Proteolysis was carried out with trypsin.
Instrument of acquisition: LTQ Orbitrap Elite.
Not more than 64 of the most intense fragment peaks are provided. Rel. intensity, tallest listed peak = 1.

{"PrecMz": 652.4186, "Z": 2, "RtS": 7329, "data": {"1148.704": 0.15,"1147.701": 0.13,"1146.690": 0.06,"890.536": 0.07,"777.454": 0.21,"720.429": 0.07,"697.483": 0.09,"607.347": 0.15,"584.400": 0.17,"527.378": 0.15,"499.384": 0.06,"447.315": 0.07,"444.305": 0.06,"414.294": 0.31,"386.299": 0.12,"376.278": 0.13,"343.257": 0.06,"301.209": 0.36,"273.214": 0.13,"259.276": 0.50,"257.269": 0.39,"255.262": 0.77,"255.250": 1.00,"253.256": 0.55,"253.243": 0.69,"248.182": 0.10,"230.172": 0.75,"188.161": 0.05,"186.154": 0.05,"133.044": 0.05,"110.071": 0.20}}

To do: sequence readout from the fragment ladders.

The precursor appears at m/z 652.4186 with charge 2+; its neutral mass is 1302.823 Da.

y ladder, read from the C-terminal end, beginning with water plus a proton (19.018):
y1 376.278: +357.260 = K(+229.16)
y2 447.315: +71.037 = A
y3 607.347: +160.032 = C(+57.02)
y4 720.429: +113.082 = L/I
y5 777.454: +57.025 = G
y6 890.536: +113.082 = L/I
Intact peptide (MH+) less the final y ion: 413.29 = a gap that fits A + L/I, after taking off the terminal +229.16 (order open)

b series, N-terminal end first, starting from the mass of a proton (1.007):
b1 301.209: +300.202 = A with the terminal +229.16
b2 414.294: +113.085 = L/I
b3 527.378: +113.084 = L/I
b4 584.400: +57.022 = G
b5 697.483: +113.083 = L/I
Subtract the last b ion from the whole peptide (MH+, less water): 588.34 = a gap (residues unknown)

The match is the peptide [+229.1629]-ALLGLC[+57.0215]AK[+229.1629]. Its calculated mass is 1302.810 Da. The masses do not tell L from I, so that choice is not read from the ladders.

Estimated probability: 0.99
Interpreted peaks: 230.172 = whole tag, 301.209 = b1, 414.294 = b2, 777.454 = y5, 584.400 = b4, 607.347 = y3, 527.378 = b3, 273.214 = a1, 376.278 = y1, 386.299 = a2, 697.483 = b5, 720.429 = y4, 890.536 = y6, 447.315 = y2, 499.384 = a3, 133.044 = C(cam) immonium